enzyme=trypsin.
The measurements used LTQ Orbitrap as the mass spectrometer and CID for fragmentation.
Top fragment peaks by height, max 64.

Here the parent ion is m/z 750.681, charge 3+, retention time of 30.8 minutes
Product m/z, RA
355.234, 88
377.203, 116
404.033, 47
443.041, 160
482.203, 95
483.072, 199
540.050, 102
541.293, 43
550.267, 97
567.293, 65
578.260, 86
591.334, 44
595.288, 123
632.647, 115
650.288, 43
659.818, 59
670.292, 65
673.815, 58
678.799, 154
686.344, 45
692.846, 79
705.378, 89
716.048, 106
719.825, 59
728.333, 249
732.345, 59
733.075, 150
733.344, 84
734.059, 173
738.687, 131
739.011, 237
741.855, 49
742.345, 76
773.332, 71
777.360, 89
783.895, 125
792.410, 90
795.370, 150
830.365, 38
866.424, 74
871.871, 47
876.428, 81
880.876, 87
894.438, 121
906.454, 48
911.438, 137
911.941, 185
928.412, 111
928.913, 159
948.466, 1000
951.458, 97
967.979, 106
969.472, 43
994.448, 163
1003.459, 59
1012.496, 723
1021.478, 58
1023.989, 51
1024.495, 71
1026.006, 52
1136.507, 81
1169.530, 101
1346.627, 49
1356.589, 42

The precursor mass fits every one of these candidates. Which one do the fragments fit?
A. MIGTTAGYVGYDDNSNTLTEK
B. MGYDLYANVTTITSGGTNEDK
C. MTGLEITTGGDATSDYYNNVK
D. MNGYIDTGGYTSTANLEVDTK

A, that is, MIGTTAGYVGYDDNSNTLTEK. Counting the matched b and y ions gives 15 for A, 1 for B, 0 for C and 0 for D.

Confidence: 99%
Matched peaks: 377.20 [y3], 591.33 [y5], 650.29 [y11 2+], 670.29 [y12-NH3 2+], 678.80 [y12 2+], 705.38 [y6], 719.83 [y13-NH3 2+], 728.33 [y13 2+], 777.36 [b8-H2O], 792.41 [y7], 795.37 [b8], 876.43 [b9-H2O], 894.44 [b9], 906.45 [y8], 951.46 [b10], 994.45 [y19-H2O 2+], 1003.46 [y19 2+], 1021.48 [y9], 1136.51 [y10], 1356.59 [y12]